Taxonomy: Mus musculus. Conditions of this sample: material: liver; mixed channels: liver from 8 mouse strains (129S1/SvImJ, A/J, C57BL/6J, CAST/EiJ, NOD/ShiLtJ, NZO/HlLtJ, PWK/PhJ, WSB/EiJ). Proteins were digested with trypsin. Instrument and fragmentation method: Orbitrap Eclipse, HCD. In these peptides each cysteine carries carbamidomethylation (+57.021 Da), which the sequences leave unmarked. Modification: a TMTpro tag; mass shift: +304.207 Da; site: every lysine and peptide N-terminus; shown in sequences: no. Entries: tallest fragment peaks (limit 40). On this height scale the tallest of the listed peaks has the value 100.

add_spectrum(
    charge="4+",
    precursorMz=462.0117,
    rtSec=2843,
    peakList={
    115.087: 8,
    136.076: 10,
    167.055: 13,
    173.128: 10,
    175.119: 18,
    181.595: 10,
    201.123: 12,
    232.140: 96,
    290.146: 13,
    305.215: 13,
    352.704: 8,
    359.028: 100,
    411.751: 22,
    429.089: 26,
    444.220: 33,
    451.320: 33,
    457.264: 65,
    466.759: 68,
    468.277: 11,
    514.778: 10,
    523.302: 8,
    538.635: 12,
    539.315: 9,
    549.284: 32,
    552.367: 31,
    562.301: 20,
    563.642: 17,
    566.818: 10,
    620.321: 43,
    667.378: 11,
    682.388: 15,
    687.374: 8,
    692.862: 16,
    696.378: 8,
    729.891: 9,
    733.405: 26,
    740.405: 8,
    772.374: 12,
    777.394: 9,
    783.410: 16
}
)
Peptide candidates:
  RGGELDISLRPDGR (confidence 0.99)
Precursor error: -0.7 ppm | Intensity explained: 46% | Bond coverage: 9 of 13 | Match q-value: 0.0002 | Source protein: Phenazine biosynthesis-like domain-containing protein 1 (Pbld1, Q9DCG6) | Measured neutral mass: 1844.018 Da | Order taken from the database: G2-E4, L9-R10, P11-D12
Labelled peaks:
232.140 → y2
466.759 → b6++
457.264 → y8++
444.220 → y4
175.119 → y1
783.410 → y7-NH3
692.862 → y13++
305.215 → cleaved tag
201.123 → int IS
538.635 → b12+++
514.778 → y9++
173.128 → int IS-CO
566.818 → b8++
523.302 → b7++
352.704 → b4++
696.378 → y6-NH3
687.374 → b4-NH3